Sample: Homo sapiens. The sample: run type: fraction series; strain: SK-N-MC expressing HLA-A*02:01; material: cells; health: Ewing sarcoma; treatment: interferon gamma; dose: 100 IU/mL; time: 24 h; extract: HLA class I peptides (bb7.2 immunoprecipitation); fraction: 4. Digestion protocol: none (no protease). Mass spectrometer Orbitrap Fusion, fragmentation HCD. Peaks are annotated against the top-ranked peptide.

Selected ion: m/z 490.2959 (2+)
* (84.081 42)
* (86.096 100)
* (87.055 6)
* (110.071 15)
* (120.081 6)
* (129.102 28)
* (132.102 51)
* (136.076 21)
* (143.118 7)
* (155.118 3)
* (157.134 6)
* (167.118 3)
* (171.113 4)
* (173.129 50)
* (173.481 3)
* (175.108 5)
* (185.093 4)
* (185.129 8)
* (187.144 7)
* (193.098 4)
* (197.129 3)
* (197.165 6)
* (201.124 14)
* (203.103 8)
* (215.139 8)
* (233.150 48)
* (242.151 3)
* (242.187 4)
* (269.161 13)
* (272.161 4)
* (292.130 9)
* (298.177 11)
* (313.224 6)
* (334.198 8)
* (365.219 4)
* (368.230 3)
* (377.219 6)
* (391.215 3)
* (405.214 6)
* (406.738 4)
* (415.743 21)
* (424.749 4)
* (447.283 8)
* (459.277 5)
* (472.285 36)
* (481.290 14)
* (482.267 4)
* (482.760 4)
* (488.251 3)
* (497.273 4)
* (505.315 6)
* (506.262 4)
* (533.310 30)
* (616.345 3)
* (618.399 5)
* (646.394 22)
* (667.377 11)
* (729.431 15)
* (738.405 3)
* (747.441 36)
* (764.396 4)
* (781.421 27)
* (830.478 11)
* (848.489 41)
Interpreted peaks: 132.10: y1, 233.15: y2, 334.20: y3, 447.28: y4, 738.41: y7, 242.19: b2, 313.22: b3, 533.31: b5, 646.39: b6, 747.44: b7, 848.49: b8, 424.75: b8^2+, 215.14: y2-18, 729.43: b7-18, 365.22: b7-18^2+, 830.48: b8-18, 415.74: b8-18^2+, 505.32: a5, 618.40: a6, 481.29: parent-18^2+, 157.13: LA-28 internal, 175.11: TT-28 internal, 185.09: TT-18 internal, 185.13: LA internal, 203.10: TT internal, 242.15: LAG internal, 292.13: AGY internal, 405.21: LAGY internal, 84.08: immonium K-17, 86.10: immonium L/I, 136.08: immonium Y
What it could be:
  KLAGYLTTL (prob. 0.99)
Modified residues: none
Chemical formula: C46H78N10O13
Calculated mass: 978.5750 Da
Cleavages seen: 6 of 8
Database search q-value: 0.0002
Source protein: GATOR1 complex protein NPRL2 (NPRL2, Q8WTW4)
Organism: Homo sapiens
Precursor neutral mass: 978.577 Da
Stretches of unproven order: K1-L2, G4-Y5
Probable co-eluting peptide: SLNGLEVHL (2+, m/z 491.27): 201.12: b2, 269.16: y2, 368.23: y3, 497.27: y4, 667.38: y6, 781.42: y7